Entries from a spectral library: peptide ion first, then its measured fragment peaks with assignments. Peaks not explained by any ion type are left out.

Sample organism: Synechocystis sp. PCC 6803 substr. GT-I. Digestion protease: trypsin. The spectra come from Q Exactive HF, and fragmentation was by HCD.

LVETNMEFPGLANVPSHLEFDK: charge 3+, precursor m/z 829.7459
peak 185.165 I=58 (a2), peak 213.160 I=38 (b2), peak 216.098 I=6 (TN internal), peak 246.091 I=7 (NM internal), peak 261.090 I=6 (ME internal)
peak 268.165 I=8 (PGL internal), peak 327.130 I=9 (ETN-18 internal), peak 339.202 I=6 (PGLA internal), peak 342.202 I=10 (b3), peak 345.140 I=7 (ETN internal)
peak 375.133 I=8 (NME internal), peak 409.206 I=7 (y3), peak 453.245 I=8 (PGLAN internal), peak 476.181 I=7 (ETNM internal), peak 486.743 I=9 (y8(2+))
peak 538.251 I=7 (y4), peak 552.314 I=15 (PGLANV internal), peak 564.277 I=5 (PSHLE internal), peak 651.335 I=6 (y5), peak 753.885 I=6 (y14-17(2+))
peak 762.396 I=60 (y14(2+)), peak 788.393 I=6 (y6), peak 835.930 I=25 (y15(2+)), peak 875.423 I=5 (y7), peak 965.972 I=5 (y17(2+))
peak 972.478 I=100 (y8), peak 1071.547 I=10 (y9), peak 1073.515 I=5 (y19(2+)), peak 1118.516 I=5 (b10), peak 1185.589 I=19 (y10)
peak 1256.627 I=22 (y11), peak 1426.731 I=7 (y13), peak 1523.785 I=45 (y14), peak 1670.853 I=6 (y15)
P(correct): 99%

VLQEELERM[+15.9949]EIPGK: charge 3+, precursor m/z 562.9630
peak 129.102 I=9 (y1-18), peak 130.087 I=4 (y1-17), peak 147.113 I=12 (y1), peak 185.165 I=72 (a2), peak 204.135 I=11 (y2)
peak 213.160 I=22 (b2), peak 242.150 I=8 (LQ internal), peak 283.177 I=7 (y3-18), peak 301.187 I=100 (y3), peak 414.270 I=6 (y4)
peak 488.250 I=5 (y8(2+)), peak 544.793 I=5 (y9(2+)), peak 609.313 I=8 (y10(2+)), peak 641.835 I=7 (y11-64(2+)), peak 673.835 I=19 (y11(2+))
peak 705.866 I=17 (y12-64(2+)), peak 728.858 I=11 (y12-18(2+)), peak 729.355 I=24 (y12-17(2+)), peak 737.865 I=34 (y12(2+)), peak 762.407 I=6 (y13-64(2+))
peak 794.407 I=12 (y13(2+))
P(correct): 99%

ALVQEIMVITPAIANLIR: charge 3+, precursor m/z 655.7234
peak 141.102 I=8 (PA-28 internal), peak 157.134 I=15 (a2), peak 169.097 I=16 (PA internal), peak 175.119 I=6 (y1), peak 185.128 I=16 (b2)
peak 215.139 I=3 (IT internal), peak 228.134 I=5 (VQ internal), peak 258.109 I=4 (QE internal), peak 270.145 I=4 (TPA internal), peak 282.181 I=4 (PAI internal)
peak 284.197 I=4 (b3), peak 288.203 I=4 (y2), peak 357.177 I=3 (VQE internal), peak 371.192 I=5 (QEI internal), peak 374.175 I=3 (EIM internal)
peak 412.256 I=3 (b4), peak 434.274 I=37 (y8(2+)), peak 470.261 I=3 (LVQE internal), peak 484.798 I=5 (y9(2+)), peak 515.331 I=9 (y4)
peak 541.298 I=8 (b5), peak 586.367 I=28 (y5), peak 699.451 I=28 (y6), peak 770.488 I=21 (y7), peak 785.422 I=18 (b7)
peak 850.516 I=3 (y8-17), peak 867.541 I=100 (y8), peak 884.491 I=17 (b8), peak 968.589 I=21 (y9), peak 997.578 I=3 (b9)
peak 1081.675 I=8 (y10), peak 1180.739 I=2 (y11)
P(correct): 99%

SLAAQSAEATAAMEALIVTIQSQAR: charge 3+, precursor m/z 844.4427
peak 175.119 I=7 (y1), peak 201.123 I=17 (b2), peak 246.156 I=7 (y2), peak 261.090 I=11 (ME internal), peak 272.160 I=22 (b3)
peak 332.127 I=10 (AME internal), peak 343.197 I=11 (b4), peak 374.214 I=8 (y3), peak 403.164 I=4 (AAME internal), peak 461.246 I=28 (y4)
peak 471.256 I=8 (b5), peak 558.289 I=4 (b6), peak 589.305 I=37 (y5), peak 702.389 I=36 (y6), peak 758.369 I=6 (b8)
peak 803.437 I=81 (y7), peak 829.405 I=5 (b9), peak 902.505 I=100 (y8), peak 912.440 I=5 (b10-18), peak 930.452 I=5 (b10)
peak 983.478 I=8 (b11-18), peak 1001.490 I=7 (b11), peak 1015.589 I=54 (y9), peak 1054.516 I=9 (b12-18), peak 1072.526 I=22 (b12)
peak 1128.673 I=20 (y10), peak 1199.710 I=11 (y11), peak 1203.556 I=5 (b13), peak 1328.753 I=7 (y12), peak 1403.646 I=7 (b15)
peak 1459.793 I=4 (y13)
P(correct): 99%

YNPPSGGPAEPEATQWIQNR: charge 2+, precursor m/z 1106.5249
peak 175.119 I=1 (y1), peak 278.113 I=8 (b2), peak 282.145 I=3 (PPS internal), peak 289.162 I=1 (y2), peak 339.166 I=2 (PPSG internal)
peak 396.187 I=3 (NPPS internal), peak 417.220 I=4 (y3), peak 530.305 I=2 (y4), peak 656.267 I=1 (b7-17), peak 673.294 I=1 (b7)
peak 716.383 I=2 (y5), peak 844.443 I=2 (y6), peak 919.443 I=4 (y17(2+)), peak 945.489 I=2 (y7), peak 958.966 I=3 (y18-18(2+))
peak 959.465 I=5 (y18-17(2+)), peak 967.972 I=100 (y18(2+)), peak 970.425 I=3 (b10), peak 1016.529 I=3 (y8), peak 1242.623 I=24 (y10)
peak 1371.666 I=3 (y11), peak 1539.755 I=5 (y13), peak 1596.779 I=3 (y14), peak 1653.800 I=3 (y15), peak 1740.830 I=3 (y16)
peak 1837.885 I=6 (y17), peak 1934.934 I=1 (y18)
P(correct): 99%

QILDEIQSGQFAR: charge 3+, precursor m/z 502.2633
peak 120.081 I=15 (Imm-F), peak 175.119 I=25 (y1), peak 214.155 I=17 (a2), peak 229.118 I=12 (LD internal), peak 242.150 I=14 (b2)
peak 245.076 I=14 (DE internal), peak 246.156 I=5 (y2), peak 358.160 I=19 (LDE internal), peak 388.195 I=16 (y7-18(2+)), peak 393.225 I=32 (y3)
peak 452.250 I=8 (b4-18), peak 453.231 I=6 (b4-17), peak 470.261 I=7 (b4), peak 486.219 I=17 (DEIQ internal), peak 521.282 I=9 (y4)
peak 578.305 I=41 (y5), peak 581.291 I=36 (b5-18), peak 599.304 I=50 (b5), peak 665.337 I=100 (y6), peak 712.385 I=8 (b6)
peak 775.383 I=8 (y7-18), peak 776.372 I=34 (y7-17), peak 793.395 I=40 (y7)
P(correct): 99%